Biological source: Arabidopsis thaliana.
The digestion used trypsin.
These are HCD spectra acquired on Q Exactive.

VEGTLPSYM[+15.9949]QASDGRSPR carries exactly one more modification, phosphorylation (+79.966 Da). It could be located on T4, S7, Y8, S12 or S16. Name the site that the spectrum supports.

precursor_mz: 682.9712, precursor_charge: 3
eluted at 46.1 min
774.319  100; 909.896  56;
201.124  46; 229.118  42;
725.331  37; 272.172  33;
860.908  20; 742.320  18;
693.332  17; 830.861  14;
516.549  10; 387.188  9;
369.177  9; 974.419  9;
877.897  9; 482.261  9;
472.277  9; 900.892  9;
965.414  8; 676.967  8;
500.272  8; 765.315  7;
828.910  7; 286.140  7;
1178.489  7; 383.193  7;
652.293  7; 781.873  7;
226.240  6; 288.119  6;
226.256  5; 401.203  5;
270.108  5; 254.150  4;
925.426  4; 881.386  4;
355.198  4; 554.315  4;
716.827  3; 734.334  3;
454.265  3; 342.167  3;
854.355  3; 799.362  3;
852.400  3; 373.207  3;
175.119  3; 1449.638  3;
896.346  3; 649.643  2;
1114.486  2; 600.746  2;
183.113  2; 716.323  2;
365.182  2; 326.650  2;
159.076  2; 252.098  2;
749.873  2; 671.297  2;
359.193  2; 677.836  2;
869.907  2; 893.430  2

Compatible with y5(2+) at 326.650 and y5 at 652.293: S16. Not compatible: S12. S16, not Y8, is consistent with y10(2+) at 600.746, y5 at 652.293 and y7 at 854.355. When tested against y10(2+) at 600.746, y5 at 652.293 and y7 at 854.355, the placement at S16 holds and the placement at S7 does not. It sits on S16: VEGTLPSYM[+15.9949]QASDGRS[+79.9663]PR.

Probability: 0.99
Peak labels: {"int(GT)": 159.08, "y1": 175.12, "a2": 201.12, "b2": 229.12, "int(EGT-H2O)": 270.11, "y2": 272.17, "b3": 286.14, "int(EGT)": 288.12, "y5(2+)": 326.65, "a4": 359.19, "b4-H2O": 369.18, "b4": 387.19, "int(EGTL)": 401.20, "a5": 472.28, "b5-H2O": 482.26, "b5": 500.27, "y5-H3PO4": 554.32, "y10(2+)": 600.75, "y5": 652.29, "prec-H2O(3+)": 676.97, "y13-H3PO4(2+)": 725.33, "y13-CH4SO(2+)": 742.32, "y13-H2O(2+)": 765.32, "y13(2+)": 774.32, "y14-H3PO4(2+)": 781.87, "y14(2+)": 830.86, "y7": 854.36, "y16-H3PO4(2+)": 860.91, "y16-CH4SO(2+)": 877.90, "y15(2+)": 881.39, "y16-H2O(2+)": 900.89, "y16(2+)": 909.90, "y17-H3PO4(2+)": 925.43, "y17-H2O(2+)": 965.41, "y17(2+)": 974.42}